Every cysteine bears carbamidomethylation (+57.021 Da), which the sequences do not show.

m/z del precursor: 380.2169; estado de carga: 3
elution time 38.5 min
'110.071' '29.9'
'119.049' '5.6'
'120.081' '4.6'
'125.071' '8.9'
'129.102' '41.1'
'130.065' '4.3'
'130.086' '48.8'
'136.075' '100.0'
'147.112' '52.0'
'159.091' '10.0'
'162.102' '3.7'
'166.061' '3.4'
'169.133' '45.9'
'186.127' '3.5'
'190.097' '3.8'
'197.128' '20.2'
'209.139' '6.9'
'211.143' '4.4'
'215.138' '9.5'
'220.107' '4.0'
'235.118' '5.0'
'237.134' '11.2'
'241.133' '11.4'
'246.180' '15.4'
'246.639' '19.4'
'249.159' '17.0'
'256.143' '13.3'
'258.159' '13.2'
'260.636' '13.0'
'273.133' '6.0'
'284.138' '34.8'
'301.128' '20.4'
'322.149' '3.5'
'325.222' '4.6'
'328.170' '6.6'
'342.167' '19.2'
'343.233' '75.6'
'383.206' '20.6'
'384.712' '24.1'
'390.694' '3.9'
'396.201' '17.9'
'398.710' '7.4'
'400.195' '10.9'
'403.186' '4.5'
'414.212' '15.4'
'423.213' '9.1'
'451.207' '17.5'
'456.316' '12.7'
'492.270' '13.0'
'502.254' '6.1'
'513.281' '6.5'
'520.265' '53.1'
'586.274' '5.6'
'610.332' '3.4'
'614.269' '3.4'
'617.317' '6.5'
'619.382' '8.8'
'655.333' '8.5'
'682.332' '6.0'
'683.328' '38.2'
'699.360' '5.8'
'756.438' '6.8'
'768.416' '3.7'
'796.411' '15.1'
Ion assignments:
147.112 → y1 +K
246.180 → y2 +V
343.233 → y3 +P
456.316 → y4 +I
619.382 → y5 +Y
756.438 → y6 +H
284.138 → b2 +PW
383.206 → b3 +V
520.265 → b4 +H
260.636 → b4++
683.328 → b5 +Y
342.167 → b5++
796.411 → b6 +I
398.710 → b6++
129.102 → y1-H2O
130.086 → y1-NH3
325.222 → y3-H2O
502.254 → b4-H2O
256.143 → a2
492.270 → a4
655.333 → a5
768.416 → a6
169.133 → int PV-CO
197.128 → int PV
209.139 → int VH-CO
211.143 → int IP
237.134 → int VH
273.133 → int HY-CO
301.128 → int HY
400.195 → int VHY
414.212 → int HYI
423.213 → int WVH
513.281 → int VHYI
586.274 → int WVHY
110.071 → imm H
136.075 → imm Y
159.091 → imm W
Suggested sequence: PWVHYIPVK
Assignment confidence: confident, 99%
Modified residues: none | Molecular formula: C58H83N13O11 | Precursor error: -4.1 ppm | Organism: Homo sapiens

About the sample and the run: The sample originates from Homo sapiens. The digestion used trypsin. Fragmentation type: HCD.